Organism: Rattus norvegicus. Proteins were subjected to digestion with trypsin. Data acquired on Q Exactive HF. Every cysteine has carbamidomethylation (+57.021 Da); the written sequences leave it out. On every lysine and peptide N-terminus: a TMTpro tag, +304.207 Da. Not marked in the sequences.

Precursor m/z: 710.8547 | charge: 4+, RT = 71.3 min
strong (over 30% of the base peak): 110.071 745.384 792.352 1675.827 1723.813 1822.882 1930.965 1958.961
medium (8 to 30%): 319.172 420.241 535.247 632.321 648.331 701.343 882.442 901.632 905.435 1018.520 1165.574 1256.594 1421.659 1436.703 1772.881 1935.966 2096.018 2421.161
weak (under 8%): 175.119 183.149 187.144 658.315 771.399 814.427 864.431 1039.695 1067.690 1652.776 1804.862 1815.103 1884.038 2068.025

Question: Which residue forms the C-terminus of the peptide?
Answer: Residue: arginine (R).

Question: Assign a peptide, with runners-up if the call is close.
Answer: DPDCLLVATDRDPWHPLTDGSR
Posterior probability: 0.99

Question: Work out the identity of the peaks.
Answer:
175.119	y1
319.172	y3
535.247	y5
648.331	y6
745.384	y7
882.442	y8
1165.574	y10
1436.703	y12
1652.776	y14
1723.813	y15
1822.882	y16
1935.966	y17
2421.161	y21
420.241	b1
632.321	b3
792.352	b4
905.435	b5
1018.520	b6
1675.827	b12
1772.881	b13
1958.961	b14
2096.018	b15
864.431	y8-H2O
1804.862	y16-H2O
1930.965	a14
2068.025	a15
110.071	Imm-H

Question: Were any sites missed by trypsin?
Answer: 1 missed, following R11.

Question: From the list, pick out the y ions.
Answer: y1, y3, y5, y6, y7, y8, y10, y12, y14, y15, y16, y17 and y21.

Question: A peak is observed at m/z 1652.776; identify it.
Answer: The ion y14 accounts for m/z 1652.776: the last 14 residues (TDRDPWHPLTDGSR), charge 1+.

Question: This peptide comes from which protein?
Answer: Chronophin (Pdxp, Q8VD52), residues 164 to 185.